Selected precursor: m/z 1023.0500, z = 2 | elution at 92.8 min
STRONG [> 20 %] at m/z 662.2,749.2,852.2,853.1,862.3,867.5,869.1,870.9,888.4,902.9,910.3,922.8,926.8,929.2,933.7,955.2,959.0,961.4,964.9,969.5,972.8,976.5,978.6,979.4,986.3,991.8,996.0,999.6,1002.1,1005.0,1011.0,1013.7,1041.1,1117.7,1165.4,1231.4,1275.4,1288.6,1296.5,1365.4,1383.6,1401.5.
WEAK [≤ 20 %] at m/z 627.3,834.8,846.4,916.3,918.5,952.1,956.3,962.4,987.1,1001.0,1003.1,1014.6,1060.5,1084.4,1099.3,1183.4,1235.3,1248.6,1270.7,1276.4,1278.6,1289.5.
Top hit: ENVTSIIGNGVVLSPAALM[Dioxidation]K - 80%; else something unlisted - 20%
Neutral mass: 2044.085 Da
Ions assigned:
* 662.2 = y6
* 749.2 = y7
* 862.3 = y8
* 961.4 = y9
* 1060.5 = y10
* 1231.4 = y12
* 1288.6 = y13
* 1084.4 = b11
* 1383.6 = b14
* 910.3 = b9-H2O
* 1278.6 = b13-H2O
* 962.4 = y9 13C
* 1289.5 = y13 13C

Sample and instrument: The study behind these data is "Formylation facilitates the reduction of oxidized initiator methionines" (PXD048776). Species sampled: Escherichia coli. The sample: method: C18 nanoLC, Orbitrap Fusion Lumos, positive mode, DDA CID. Proteins were cut into peptides with trypsin. Note that fragmentation was by CID. MS2 resolution: low (0.5 m/z tolerance).